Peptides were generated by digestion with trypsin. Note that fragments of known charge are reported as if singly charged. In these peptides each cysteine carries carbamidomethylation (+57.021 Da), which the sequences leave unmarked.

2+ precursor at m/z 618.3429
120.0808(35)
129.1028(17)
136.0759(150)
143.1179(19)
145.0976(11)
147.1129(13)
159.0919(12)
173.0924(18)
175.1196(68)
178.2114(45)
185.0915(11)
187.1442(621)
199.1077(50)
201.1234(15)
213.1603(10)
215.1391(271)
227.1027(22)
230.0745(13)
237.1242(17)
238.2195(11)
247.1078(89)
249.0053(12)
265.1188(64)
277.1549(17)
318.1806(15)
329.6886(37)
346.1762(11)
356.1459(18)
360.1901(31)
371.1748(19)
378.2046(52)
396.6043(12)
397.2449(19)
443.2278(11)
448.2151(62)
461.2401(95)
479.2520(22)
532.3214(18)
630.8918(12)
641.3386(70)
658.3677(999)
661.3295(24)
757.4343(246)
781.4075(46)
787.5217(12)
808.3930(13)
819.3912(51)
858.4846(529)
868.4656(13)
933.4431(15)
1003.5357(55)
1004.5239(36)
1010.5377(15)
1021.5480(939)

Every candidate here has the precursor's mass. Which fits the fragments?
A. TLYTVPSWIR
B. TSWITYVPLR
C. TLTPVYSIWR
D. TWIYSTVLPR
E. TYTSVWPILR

A. Compare the matched b and y ions: 9 for A, 1 for B, 3 for C, 1 for D and 2 for E.

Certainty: very strong, 99%
Peak assignments: 175.1196 y1, 658.3677 y5, 329.6886 y5 2+, 757.4343 y6, 858.4846 y7, 1021.5480 y8, 215.1391 b2, 378.2046 b3, 479.2520 b4, 641.3386 y5-NH3, 1003.5357 y8-H2O, 1004.5239 y8-NH3, 360.1901 b3-H2O, 461.2401 b4-H2O, 187.1442 a2, 185.0915 internal-PS, 201.1234 internal-TV, 237.1242 internal-YT-CO, 247.1078 internal-YT-H2O, 265.1188 internal-YT, 277.1549 internal-LY, 371.1748 internal-PSW, 136.0759 Y immonium, 159.0919 W immonium